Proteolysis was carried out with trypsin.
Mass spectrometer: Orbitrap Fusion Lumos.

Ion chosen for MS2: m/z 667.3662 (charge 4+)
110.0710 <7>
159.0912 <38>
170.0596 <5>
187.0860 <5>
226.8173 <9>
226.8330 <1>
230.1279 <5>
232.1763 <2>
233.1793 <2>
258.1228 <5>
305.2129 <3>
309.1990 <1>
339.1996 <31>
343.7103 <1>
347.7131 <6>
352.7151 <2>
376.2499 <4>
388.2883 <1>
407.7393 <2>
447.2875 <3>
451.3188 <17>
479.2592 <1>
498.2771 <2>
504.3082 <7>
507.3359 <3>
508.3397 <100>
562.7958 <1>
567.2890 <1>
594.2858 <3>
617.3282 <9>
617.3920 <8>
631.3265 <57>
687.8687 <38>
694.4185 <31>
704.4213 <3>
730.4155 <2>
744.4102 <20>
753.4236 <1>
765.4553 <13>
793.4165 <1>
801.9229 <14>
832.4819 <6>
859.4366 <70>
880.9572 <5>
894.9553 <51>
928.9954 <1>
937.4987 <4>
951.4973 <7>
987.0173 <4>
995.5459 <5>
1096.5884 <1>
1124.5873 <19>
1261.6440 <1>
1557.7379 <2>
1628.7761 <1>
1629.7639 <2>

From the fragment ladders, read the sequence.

The neutral mass calculated from the precursor m/z 667.3662 and charge 4+ is 2665.436 Da.

y-ion ladder, read starting at the C-terminus, from H2O plus a proton (19.018):
y1 451.3188: +432.3010 = K(+304.21)
y2 508.3397: +57.0209 = G
y3 694.4185: +186.0788 = W
y4 765.4553: +71.0368 = A
From the last y ion up to MH+: 1900.99 = an unresolved gap

b series, N-terminal residue first, counted from a proton (1.007):
b1 376.2499: +375.2426 = A with the terminal +304.21
b2 447.2875: +71.0376 = A
b3 504.3082: +57.0207 = G
b4 617.3920: +113.0838 = L/I
b5 704.4213: +87.0293 = S
b6 832.4819: +128.0606 = Q
b7 995.5459: +163.0640 = Y
b8 1124.5873: +129.0414 = E
b9 1261.6440: +137.0567 = H

Joining the ladders at b 1261.6440 and y 765.4553: 640.35 = an unresolved gap

That gives (tmtpro)-AAGLSQYEH[640.35 Da]AWGK(tmtpro); these steps do not settle the rest. Leu and Ile weigh the same, so both are written L.

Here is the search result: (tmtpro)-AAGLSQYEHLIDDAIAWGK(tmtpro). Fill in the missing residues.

640.35 Da is LIDDAI, whose residues add up to 640.343.
The whole peptide comes to 2665.436 Da, against 2665.436 measured.

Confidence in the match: very high
Fragment matches:
110.0710: immonium H
159.0912: immonium W
230.1279: internal-AW-CO
258.1228: internal-AW
305.2129: whole tag
339.1996: y3-NH3(2+)
347.7131: y3(2+)
376.2499: b1
447.2875: b2
451.3188: y1
479.2592: internal-HLID
504.3082: b3
508.3397: y2
617.3920: b4
631.3265: b9(2+)
687.8687: b10(2+)
694.4185: y3
704.4213: b5
744.4102: b11(2+)
765.4553: y4
793.4165: b12-NH3(2+)
801.9229: b12(2+)
832.4819: b6
859.4366: b13(2+)
894.9553: b14(2+)
951.4973: b15(2+)
987.0173: b16(2+)
995.5459: b7
1096.5884: a8
1124.5873: b8
1261.6440: b9